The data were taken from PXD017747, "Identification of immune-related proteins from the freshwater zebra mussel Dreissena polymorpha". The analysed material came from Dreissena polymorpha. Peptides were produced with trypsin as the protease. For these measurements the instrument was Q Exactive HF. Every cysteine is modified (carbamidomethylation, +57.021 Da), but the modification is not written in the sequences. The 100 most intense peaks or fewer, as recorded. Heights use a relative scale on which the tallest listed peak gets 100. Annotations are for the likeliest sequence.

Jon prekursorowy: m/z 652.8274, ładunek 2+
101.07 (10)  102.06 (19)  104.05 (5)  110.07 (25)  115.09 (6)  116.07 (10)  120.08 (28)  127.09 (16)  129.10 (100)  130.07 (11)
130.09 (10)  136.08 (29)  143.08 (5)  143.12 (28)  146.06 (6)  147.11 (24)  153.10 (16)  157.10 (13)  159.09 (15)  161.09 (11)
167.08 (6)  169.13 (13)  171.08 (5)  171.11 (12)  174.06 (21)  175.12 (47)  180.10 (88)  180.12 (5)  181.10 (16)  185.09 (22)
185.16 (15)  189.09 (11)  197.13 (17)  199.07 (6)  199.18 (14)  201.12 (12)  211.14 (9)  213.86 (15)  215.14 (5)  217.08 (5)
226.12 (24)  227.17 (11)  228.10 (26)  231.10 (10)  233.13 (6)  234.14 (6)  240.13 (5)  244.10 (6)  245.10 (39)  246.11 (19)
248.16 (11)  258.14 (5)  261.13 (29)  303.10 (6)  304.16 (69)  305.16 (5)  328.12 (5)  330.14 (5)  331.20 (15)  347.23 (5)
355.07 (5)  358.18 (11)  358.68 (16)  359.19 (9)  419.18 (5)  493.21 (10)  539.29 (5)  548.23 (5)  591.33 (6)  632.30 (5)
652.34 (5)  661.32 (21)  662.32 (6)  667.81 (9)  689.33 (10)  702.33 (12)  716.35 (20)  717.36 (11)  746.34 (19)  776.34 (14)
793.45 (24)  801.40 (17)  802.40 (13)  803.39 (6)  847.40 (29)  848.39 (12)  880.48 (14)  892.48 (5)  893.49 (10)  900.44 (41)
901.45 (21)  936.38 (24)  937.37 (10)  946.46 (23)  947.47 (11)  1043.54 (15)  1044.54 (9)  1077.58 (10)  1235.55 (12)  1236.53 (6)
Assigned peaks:
147.11,y1
234.14,y2
632.30,y5
689.33,y6
746.34,y7
847.40,y8
946.46,y9
189.09,b2
246.11,b3
359.19,b4
129.10,y1-18
130.09,y1-17
171.08,b2-18
228.10,b3-18
161.09,a2
331.20,a4
159.09,immonium W
848.39,y8 isotope
947.47,y9 isotope
Top candidate: TSGIVTGGPWDSK
Conf.: high
Calculated monoisotopic mass: 1303.6408 Da | Intensity explained: 23% | Bonds covered: 9 of 12 | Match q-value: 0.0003 | Taxon: Dreissena polymorpha | Precursor neutral mass: 1303.640 Da | Stretches of unproven order: T1-S2, P9-D11